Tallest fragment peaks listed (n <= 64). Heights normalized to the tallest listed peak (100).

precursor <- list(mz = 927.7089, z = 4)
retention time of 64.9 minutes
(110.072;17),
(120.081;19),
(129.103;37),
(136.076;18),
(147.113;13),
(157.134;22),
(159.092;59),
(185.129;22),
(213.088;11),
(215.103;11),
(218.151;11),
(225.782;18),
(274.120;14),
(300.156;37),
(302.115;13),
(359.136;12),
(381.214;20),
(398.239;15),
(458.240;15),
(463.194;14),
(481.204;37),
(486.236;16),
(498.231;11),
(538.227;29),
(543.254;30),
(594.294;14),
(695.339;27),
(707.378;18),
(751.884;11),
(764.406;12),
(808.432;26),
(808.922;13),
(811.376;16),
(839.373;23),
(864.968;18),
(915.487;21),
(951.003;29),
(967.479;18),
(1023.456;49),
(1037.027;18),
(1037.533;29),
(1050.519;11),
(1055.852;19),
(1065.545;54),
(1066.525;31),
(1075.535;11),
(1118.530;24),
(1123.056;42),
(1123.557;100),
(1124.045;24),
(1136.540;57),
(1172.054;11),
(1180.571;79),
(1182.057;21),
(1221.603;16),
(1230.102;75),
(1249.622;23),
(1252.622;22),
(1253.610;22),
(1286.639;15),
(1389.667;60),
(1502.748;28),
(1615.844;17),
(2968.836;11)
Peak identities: 147.113 (y1 +K) | 218.151 (y2 +A) | 381.214 (y3 +Y) | 839.373 (y7) | 967.479 (y8 +K) | 1066.525 (y9 +V) | 1123.557 (y10 +G) | 1252.622 (y11 +E) | 1389.667 (y12 +H) | 695.339 (y12++) | 1502.748 (y13 +I) | 751.884 (y13++) | 1615.844 (y14 +L) | 808.432 (y14++) | 864.968 (y15++ +L) | 915.487 (y16++ +T) | 951.003 (y17++ +A) | 1037.027 (y19++ +GD) | 1065.545 (y20++ +G) | 1123.056 (y21++ +D) | 1180.571 (y22++ +D) | 1230.102 (y23++ +V) | 1286.639 (y24++ +I) | 1055.852 (y31+++) | 185.129 (b2 +AL) | 300.156 (b3 +D) | 486.236 (b4 +W) | 543.254 (b5 +G) | 811.376 (b9) | 1023.456 (b11 +PD) | 1136.540 (b12 +L) | 1249.622 (b13 +I) | 129.103 (y1-H2O) | 1172.054 (y22-NH3++) | 1221.603 (y23-NH3++) | 1118.530 (b12-H2O) | 157.134 (a2) | 458.240 (a4) | 213.088 (internal PD) | 215.103 (internal VD) | 274.120 (internal DW-CO) | 302.115 (internal DW) | 359.136 (internal DWG) | 481.204 (internal PGGGPD) | 110.072 (imm(H)) | 136.076 (imm(Y)) | 159.092 (imm(W)) | 1037.533 (y19++ 13C)
Best match: ALDWGPGGGPDLIVDDGGDATLLIHEGVKAEEEYAK - 0.99
Molecular formula: C164H251N41O57 | Backbone bonds with an ion: 26 of 35 | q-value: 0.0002 | Stretches of unproven order: A1-L2, P6-G9, P10-D11, G18-D19, A30-E33

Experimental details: The digest was prepared with trypsin. MS2 fragmentation method: HCD.